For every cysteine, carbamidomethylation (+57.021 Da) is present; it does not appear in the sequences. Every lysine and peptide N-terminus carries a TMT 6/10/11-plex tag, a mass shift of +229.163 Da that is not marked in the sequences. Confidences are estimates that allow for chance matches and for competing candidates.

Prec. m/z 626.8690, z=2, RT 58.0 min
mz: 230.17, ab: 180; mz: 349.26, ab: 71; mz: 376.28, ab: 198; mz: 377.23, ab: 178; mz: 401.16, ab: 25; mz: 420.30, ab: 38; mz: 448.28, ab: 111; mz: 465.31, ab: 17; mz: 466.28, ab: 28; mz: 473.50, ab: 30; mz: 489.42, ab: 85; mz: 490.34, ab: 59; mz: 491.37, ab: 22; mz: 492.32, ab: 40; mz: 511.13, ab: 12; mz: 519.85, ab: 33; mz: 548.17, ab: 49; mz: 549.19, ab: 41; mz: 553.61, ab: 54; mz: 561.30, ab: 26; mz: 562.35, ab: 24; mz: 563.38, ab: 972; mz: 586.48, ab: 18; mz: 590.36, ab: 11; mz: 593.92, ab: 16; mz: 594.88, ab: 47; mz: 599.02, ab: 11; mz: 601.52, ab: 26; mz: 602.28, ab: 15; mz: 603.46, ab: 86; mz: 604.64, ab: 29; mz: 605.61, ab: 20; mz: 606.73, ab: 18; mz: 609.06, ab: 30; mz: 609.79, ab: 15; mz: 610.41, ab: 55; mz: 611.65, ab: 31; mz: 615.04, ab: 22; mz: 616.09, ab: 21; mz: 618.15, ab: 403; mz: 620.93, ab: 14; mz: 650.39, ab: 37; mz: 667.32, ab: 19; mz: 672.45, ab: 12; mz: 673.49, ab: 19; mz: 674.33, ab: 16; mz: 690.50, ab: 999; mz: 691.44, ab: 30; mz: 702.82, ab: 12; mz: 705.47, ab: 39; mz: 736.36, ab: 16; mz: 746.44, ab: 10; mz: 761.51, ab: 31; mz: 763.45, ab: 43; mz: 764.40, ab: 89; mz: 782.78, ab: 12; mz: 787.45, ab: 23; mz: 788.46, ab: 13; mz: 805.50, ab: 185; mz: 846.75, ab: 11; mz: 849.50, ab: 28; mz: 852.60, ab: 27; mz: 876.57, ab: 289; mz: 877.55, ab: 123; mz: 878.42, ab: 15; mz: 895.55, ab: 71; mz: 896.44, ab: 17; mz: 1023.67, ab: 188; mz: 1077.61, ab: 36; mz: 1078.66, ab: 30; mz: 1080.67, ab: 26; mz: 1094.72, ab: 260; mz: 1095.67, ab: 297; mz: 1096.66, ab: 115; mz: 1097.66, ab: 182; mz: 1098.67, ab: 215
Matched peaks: 376.28 y1, 489.42 y2, 603.46 y3, 690.50 y4, 805.50 y5, 876.57 y6, 448.28 b2, 563.38 b3, 650.39 b4, 764.40 b5, 877.55 b6, 787.45 y5-H2O, 349.26 a1, 420.30 a2, 849.50 a6, 618.15 parent-H2O++, 604.64 y3 isotope, 691.44 y4 isotope, 878.42 b6 isotope
Plausible peptides:
1) FADSNLK | firm
Modifications: only the fixed ones
Precursor error: +0.5 ppm
Backbone bonds with an ion: 6 of 6
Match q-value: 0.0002
Protein match: Msx2-interacting protein (SPEN, Q96T58)
Position in protein: 988-994
Organism: Homo sapiens
Observed mass: 1251.723 Da

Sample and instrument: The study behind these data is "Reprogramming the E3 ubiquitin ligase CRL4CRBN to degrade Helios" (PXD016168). The sample originates from Homo sapiens. Recorded for this sample: run type: fraction series; strain: Jurkat; material: cells; health: T-cell acute lymphoblastic leukemia cell line; time: 4 hours; tmt channels: vehicle (DMSO) x3, ALV1 1 µM, ALV2 1 µM; fraction: 15. Protease: trypsin. Run on Orbitrap Fusion Lumos, fragmented with CID. Fragment tolerance: 0.5 m/z.